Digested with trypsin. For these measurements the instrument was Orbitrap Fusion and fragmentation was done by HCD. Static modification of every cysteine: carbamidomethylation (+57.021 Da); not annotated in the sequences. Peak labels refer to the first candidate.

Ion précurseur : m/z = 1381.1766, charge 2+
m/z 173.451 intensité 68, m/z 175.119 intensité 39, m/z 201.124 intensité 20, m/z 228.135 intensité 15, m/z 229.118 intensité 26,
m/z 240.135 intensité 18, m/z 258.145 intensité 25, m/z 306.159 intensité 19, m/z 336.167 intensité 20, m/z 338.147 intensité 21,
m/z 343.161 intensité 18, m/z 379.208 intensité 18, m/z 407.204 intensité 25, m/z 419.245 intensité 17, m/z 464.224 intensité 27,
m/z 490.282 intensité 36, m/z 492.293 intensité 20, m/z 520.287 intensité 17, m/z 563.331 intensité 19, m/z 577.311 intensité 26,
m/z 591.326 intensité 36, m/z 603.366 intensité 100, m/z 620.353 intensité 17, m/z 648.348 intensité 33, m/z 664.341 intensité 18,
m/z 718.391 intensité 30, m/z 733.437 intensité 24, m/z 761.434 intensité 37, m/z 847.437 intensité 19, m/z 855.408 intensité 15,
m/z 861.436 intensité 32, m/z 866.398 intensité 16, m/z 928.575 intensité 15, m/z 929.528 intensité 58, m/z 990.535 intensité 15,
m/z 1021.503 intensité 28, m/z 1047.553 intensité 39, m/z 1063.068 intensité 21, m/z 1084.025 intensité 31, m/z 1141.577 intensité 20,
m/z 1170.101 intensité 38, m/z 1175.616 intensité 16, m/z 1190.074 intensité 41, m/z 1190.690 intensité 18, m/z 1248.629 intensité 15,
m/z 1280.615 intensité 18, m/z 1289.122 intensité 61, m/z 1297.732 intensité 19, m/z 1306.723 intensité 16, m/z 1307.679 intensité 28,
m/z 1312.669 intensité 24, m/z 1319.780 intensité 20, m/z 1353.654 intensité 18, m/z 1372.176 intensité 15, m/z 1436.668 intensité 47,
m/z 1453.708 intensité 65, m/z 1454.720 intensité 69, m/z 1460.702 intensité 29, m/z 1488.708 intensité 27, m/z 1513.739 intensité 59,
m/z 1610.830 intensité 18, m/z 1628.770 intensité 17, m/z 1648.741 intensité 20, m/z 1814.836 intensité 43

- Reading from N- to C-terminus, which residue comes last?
  R (arginine).

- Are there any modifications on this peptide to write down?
  No, nothing to report.

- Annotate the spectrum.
  175.119 [y1], 306.159 [y2], 419.245 [y3], 490.282 [y4], 603.366 [y5], 718.391 [y6], 847.437 [y7], 1047.553 [y9], 1175.616 [y10], 1312.669 [y11], 1513.739 [y14], 1628.770 [y15], 1814.836 [y17], 1190.074 [y23^2+], 1289.122 [y25^2+], 520.287 [b5], 591.326 [b6], 648.348 [b7], 761.434 [b8], 1248.629 [b13], 1280.615 [y25-NH3^2+], 929.528 [b10-H2O], 492.293 [a5], 563.331 [a6], 620.353 [a7], 733.437 [a8], 1372.176 [parent-H2O^2+], 201.124 [internal-IS], 229.118 [internal-DI], 240.135 [internal-GIS-H2O], 258.145 [internal-GIS], 336.167 [internal-PTH], 379.208 [internal-HAGI], 407.204 [internal-APTH], 464.224 [internal-PTHAG], 577.311 [internal-PTHAGI]

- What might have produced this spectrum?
  IAPTHAGISVGEDGGSHQSIEDIALMR
Conf.: 90%

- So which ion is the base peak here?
  Identity of m/z 603.366: y5 - the last 5 residues (IALMR), charge 1+.

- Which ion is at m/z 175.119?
  Identity of m/z 175.119: y1 - the last residue (R), charge 1+.

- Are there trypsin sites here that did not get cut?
  The peptide contains none.

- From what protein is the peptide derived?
  Transketolase, pyridine binding domain protein (tkt2, D5RFZ1), residues 102 to 128.